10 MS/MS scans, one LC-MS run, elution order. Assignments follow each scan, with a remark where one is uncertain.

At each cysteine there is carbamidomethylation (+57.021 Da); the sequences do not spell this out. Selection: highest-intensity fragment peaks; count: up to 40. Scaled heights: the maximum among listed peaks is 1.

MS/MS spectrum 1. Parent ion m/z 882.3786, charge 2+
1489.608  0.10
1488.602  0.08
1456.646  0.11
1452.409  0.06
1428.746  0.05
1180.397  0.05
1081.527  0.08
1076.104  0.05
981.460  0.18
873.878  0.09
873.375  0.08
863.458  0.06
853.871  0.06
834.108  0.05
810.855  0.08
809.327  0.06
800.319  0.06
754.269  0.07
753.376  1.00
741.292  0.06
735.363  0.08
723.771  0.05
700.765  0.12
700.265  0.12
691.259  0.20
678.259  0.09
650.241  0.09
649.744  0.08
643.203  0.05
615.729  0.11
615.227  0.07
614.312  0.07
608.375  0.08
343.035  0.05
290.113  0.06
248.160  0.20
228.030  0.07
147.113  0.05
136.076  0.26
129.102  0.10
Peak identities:
129.102,y1-H2O
136.076,imm. Y
147.113,y1
248.160,y2
290.113,b3-H2O
615.227,b11++
649.744,b12-H2O++
650.241,b12-H2O++ isotope
700.265,b13-H2O++
700.765,b13-H2O++ isotope
800.319,b15-H2O++
809.327,b15++
853.871,y15++
873.375,p-H2O++
873.878,p-H2O++ isotope
981.460,y9
1456.646,y13
Possible peptides:
- GSYSCEVTHEGSTVTK and a sodium ion in place of a proton (+21.982 Da), position not fixed by the fragments - possible

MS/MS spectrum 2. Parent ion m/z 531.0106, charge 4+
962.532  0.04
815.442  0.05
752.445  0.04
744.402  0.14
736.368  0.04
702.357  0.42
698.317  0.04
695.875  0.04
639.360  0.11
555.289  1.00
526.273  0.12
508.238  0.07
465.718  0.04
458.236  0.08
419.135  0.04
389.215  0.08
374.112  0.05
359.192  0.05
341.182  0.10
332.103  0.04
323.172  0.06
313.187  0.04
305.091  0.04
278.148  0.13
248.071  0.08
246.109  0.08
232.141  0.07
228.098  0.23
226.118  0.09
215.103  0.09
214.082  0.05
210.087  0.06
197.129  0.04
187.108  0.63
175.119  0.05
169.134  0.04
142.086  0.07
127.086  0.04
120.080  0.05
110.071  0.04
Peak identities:
110.071,imm. H
187.108,a2
215.103,b2
305.091,int SCG
323.172,int PPQ
332.103,int CGN
389.215,y3
419.135,int SCGN
526.273,y4
639.360,y5
695.875,y12++
744.402,y13++
752.445,y6
Possible peptides:
- DVSCGNPPQVENAIIHNQK as its M+1 isotope - probable

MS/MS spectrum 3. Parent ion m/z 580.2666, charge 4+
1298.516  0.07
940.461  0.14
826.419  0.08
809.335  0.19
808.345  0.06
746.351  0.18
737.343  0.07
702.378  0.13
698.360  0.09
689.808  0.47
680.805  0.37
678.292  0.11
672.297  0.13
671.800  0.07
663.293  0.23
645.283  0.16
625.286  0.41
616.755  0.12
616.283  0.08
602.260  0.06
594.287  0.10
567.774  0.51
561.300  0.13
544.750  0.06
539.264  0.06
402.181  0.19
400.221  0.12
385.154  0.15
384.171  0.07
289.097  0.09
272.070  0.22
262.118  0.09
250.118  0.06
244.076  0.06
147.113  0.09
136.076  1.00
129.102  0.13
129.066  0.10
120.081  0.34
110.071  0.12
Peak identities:
110.071,imm. H
120.081,imm. F
129.102,y1-H2O
136.076,imm. Y
147.113,y1
262.118,int FN
272.070,b2-NH3
289.097,b2
384.171,b3-H2O
385.154,b3-NH3
402.181,b3
539.264,y8++
561.300,y4
567.774,y9++
616.283,y10-H2O++
625.286,y10++
645.283,b5-H2O
663.293,b5
680.805,y11-H2O++
689.808,y11++
698.360,y5
737.343,y12-H2O++
746.351,y12++
808.345,b6-H2O
809.335,b6-NH3
826.419,y6
940.461,y7
Possible peptides:
- QCIFNYLEN(+0.98)GHNQHREEK as its M+1 isotope - probable

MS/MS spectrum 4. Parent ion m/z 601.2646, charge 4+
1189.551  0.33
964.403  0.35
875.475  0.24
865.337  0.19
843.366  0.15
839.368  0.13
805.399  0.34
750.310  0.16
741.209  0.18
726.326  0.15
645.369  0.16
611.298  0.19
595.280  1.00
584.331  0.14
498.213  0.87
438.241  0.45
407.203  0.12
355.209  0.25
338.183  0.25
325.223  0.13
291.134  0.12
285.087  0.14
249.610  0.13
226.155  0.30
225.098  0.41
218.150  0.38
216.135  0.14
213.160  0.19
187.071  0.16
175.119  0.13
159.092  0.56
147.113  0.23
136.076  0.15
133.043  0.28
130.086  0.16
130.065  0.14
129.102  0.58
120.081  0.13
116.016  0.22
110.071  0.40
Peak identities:
110.071,imm. H
129.102,y1-H2O
130.086,y1-NH3
133.043,imm. C(cam)
147.113,y1
159.092,imm. W
187.071,int GE
218.150,y2
225.098,b2
226.155,int PK
249.610,b4++
325.223,int PKV
338.183,b3
498.213,b4
595.280,y10++
611.298,b5
726.326,b6
750.310,y6
865.337,y7
964.403,y8
1189.551,y10
Possible peptides:
- HSICIN(+0.98)GEWDPKVDCNEEAK - probable
Precursor mass error: -0.9 ppm

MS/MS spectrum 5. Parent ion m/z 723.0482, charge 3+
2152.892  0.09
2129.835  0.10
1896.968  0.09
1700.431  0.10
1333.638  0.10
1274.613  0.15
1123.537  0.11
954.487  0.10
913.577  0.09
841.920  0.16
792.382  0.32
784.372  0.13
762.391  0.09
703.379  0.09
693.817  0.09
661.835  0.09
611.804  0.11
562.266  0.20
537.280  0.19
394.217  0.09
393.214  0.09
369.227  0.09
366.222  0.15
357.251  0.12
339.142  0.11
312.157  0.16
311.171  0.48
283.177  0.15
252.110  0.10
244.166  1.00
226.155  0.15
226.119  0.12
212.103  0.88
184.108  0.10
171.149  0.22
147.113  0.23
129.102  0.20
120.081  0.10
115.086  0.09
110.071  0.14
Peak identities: no assignments
Possible peptides: no confident match

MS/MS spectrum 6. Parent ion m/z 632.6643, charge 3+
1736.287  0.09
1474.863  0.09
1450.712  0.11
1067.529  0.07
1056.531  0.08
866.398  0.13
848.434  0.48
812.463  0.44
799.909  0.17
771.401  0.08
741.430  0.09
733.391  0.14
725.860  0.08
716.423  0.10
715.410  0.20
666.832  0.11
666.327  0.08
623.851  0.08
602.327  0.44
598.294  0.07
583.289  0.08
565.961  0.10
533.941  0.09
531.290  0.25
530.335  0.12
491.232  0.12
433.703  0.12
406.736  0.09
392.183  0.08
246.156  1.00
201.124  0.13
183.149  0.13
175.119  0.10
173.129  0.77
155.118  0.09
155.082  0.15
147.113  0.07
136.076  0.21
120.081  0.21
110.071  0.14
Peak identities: no assignments
Possible peptides: no peptide assigned

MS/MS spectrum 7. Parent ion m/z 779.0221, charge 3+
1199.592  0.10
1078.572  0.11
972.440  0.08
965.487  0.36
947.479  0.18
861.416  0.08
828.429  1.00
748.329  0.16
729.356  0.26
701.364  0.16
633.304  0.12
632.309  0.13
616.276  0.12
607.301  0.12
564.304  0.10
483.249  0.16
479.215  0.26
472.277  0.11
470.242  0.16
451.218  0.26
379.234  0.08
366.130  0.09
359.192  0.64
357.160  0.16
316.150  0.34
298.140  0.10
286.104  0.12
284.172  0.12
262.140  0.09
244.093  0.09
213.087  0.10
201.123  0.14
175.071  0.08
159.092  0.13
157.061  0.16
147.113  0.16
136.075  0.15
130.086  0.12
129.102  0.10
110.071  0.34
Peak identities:
110.071,imm. H
129.102,y1-H2O
130.086,y1-NH3
136.075,imm. Y
147.113,y1
157.061,b2-H2O
159.092,imm. W
175.071,b2
284.172,y2
286.104,b3-H2O
298.140,int VTD-H2O
316.150,int VTD
470.242,y4
616.276,y5-NH3
633.304,y5
748.329,y6
861.416,y7
972.440,y8-NH3
1199.592,y10-NH3
Possible peptides:
- SSEADWVTDQLNQIN(+0.98)YADHK - probable
Precursor mass error: +1.9 ppm

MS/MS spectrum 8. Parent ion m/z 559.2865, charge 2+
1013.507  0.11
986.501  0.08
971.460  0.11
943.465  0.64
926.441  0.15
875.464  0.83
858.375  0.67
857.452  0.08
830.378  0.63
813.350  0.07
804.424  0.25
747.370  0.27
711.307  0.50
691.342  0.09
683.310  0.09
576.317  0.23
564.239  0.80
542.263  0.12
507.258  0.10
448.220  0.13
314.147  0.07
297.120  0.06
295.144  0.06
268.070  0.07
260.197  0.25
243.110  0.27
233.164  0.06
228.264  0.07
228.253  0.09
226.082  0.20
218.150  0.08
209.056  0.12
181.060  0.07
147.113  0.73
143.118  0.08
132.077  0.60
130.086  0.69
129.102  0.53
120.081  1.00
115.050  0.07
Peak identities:
120.081,imm. F
129.102,y1-H2O
130.086,y1-NH3
147.113,y1
226.082,b2-NH3
243.110,b2
260.197,y2
295.144,int FF
297.120,b3-NH3
314.147,b3
564.239,b5
683.310,a6
691.342,y5
711.307,b6
804.424,y6
830.378,a7
857.452,y7-H2O
858.375,b7
875.464,y7
943.465,a8
971.460,b8
986.501,y8-NH3
Possible peptides:
- NQALDFFIK, carrying a sodium ion in place of a proton (+21.982 Da) at an undetermined site - probable

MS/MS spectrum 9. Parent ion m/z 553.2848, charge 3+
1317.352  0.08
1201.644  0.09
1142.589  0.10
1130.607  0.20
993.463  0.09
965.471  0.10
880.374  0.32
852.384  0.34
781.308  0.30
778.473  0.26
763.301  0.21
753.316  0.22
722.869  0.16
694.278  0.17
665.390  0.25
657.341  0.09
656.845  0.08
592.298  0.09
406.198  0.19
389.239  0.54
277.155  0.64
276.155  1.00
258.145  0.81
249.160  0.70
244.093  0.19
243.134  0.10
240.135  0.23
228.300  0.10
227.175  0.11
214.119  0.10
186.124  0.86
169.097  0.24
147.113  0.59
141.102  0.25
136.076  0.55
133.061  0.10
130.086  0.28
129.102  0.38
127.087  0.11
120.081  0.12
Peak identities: no assignments
Possible peptides: none found

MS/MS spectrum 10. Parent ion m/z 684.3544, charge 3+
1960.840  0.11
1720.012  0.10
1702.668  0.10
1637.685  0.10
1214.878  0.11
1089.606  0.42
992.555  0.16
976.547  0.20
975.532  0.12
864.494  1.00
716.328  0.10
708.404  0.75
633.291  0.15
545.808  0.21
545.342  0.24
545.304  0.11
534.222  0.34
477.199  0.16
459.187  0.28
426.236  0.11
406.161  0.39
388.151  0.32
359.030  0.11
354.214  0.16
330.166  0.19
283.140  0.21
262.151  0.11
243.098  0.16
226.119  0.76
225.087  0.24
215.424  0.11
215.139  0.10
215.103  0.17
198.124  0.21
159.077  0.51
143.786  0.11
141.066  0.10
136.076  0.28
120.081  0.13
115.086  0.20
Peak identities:
136.076,imm. Y
198.124,int PQ-CO
215.103,a2
215.139,int TL
225.087,b2-H2O
226.119,int PQ
243.098,b2
262.151,y2
283.140,int PQG
330.166,int TLD
388.151,b3-H2O
406.161,b3
459.187,b4-H2O
477.199,b4
534.222,b5
545.304,y10++
545.342,y5
633.291,b6
708.404,y6
716.328,b7-H2O
864.494,y8
975.532,y9-NH3
992.555,y9
1089.606,y10
Possible peptides:
- (+26.02)-ESYAGVTLDPQGVYGIISR - probable
Precursor mass error: +2.1 ppm

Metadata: Proteins were proteolysed with trypsin. Measured on Q Exactive.